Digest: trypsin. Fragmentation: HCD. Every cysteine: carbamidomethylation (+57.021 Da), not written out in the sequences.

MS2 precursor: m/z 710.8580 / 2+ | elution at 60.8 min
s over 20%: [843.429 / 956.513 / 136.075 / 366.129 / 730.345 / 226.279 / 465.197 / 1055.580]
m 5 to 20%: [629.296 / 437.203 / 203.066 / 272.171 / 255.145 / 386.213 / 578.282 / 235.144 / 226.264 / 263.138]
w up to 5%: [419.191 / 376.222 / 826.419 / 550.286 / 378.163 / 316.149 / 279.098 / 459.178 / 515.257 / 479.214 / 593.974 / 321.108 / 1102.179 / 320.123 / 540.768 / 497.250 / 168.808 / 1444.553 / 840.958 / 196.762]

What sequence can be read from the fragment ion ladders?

The uncharged mass of the precursor at m/z 710.8580 (2+) is 1419.701 Da.

y ions in order from the C-terminus, measured from water plus a proton (19.018):
y2 272.171: +253.153 = a gap, perhaps P + R
y3 386.213: +114.042 = N
y4 515.257: +129.044 = E
y5 629.296: +114.039 = N
y6 730.345: +101.049 = T
y7 843.429: +113.084 = L/I
y8 956.513: +113.084 = L/I
y9 1055.580: +99.067 = V
Taking the last y ion from MH+ leaves 365.13 = residues not identified by this step

Take a proton (1.007) as the start and read the b series from the N-terminus:
b2 203.066: +202.059 = a gap, perhaps A + M, or D + S
b3 366.129: +163.063 = Y
b4 465.197: +99.068 = V
b5 578.282: +113.085 = L/I

What the steps support is [202.059]YVLLTNEN[253.153]; they leave the rest open. Mass does not tell L from I, so L stands for either.

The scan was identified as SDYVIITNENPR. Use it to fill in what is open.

202.059 Da is SD, whose residues add up to 202.059.
253.153 Da is PR, whose residues add up to 253.154.
The whole peptide comes to 1419.699 Da, against 1419.701 measured.

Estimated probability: 0.99
Labelled peaks: 136.075 -> Imm-Y | 203.066 -> b2 | 235.144 -> internal YV-CO | 255.145 -> y2-NH3 | 263.138 -> internal YV | 272.171 -> y2 | 279.098 -> internal DY | 366.129 -> b3 | 376.222 -> internal YVI | 378.163 -> internal DYV | 386.213 -> y3 | 437.203 -> a4 | 459.178 -> internal TNEN | 465.197 -> b4 | 497.250 -> y4-H2O | 515.257 -> y4 | 550.286 -> a5 | 578.282 -> b5 | 629.296 -> y5 | 730.345 -> y6 | 843.429 -> y7 | 956.513 -> y8 | 1055.580 -> y9